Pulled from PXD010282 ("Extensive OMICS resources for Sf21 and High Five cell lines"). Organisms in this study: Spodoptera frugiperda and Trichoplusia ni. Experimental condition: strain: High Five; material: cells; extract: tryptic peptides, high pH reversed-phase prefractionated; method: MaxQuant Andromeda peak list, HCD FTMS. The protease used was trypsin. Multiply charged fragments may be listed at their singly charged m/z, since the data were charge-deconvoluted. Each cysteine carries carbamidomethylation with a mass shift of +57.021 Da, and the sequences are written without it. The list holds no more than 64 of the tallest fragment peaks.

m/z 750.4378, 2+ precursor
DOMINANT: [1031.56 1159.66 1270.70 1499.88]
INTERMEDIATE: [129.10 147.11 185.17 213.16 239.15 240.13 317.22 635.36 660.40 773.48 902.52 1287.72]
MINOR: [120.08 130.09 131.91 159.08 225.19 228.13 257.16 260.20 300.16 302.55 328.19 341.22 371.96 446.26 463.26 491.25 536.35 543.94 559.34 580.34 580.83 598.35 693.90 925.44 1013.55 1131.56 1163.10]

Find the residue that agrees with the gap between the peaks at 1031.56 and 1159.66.
The peaks are 128.10 apart, matching lysine (K) with residue mass 128.09.

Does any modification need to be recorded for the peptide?
No modifications to list.

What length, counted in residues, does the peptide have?
A total of 13 residues.

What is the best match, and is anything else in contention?
LVQKEELTLEGIK
Reliability: 0.99
Alternatives: none

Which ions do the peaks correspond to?
| m/z | ion |
|---|---|
| 129.10 | y1-H2O |
| 130.09 | y1-NH3 |
| 147.11 | y1 |
| 185.17 | a2 |
| 213.16 | b2 |
| 228.13 | VQ internal |
| 260.20 | y2 |
| 300.16 | LEG internal |
| 317.22 | y3 |
| 341.22 | b3 |
| 446.26 | y4 |
| 559.34 | y5 |
| 580.34 | y10^2+ |
| 598.35 | b5 |
| 635.36 | y11-H2O^2+ |
| 660.40 | y6 |
| 693.90 | y12^2+ |
| 773.48 | y7 |
| 902.52 | y8 |
| 1013.55 | y9-H2O |
| 1031.56 | y9 |
| 1159.66 | y10 |
| 1270.70 | y11-NH3 |
| 1287.72 | y11 |
| 1499.88 | parent |

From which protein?
Eukaryotic initiation factor 4A (LOC118273207, A0A2H1WDX4, Spodoptera frugiperda), residues 250 to 262 (not unique: other genes encoding it, 1).

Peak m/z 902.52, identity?
The ion observed at m/z 902.52 is y8. It represents the last 8 residues (ELTLEGIK), charge 1+.

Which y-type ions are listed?
y1, y2, y3, y4, y5, y6, y7, y8, y9, y10, y11 and y12.

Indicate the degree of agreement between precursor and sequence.
Taking 750.4376 as the calculated m/z, the error equals +0.3 ppm.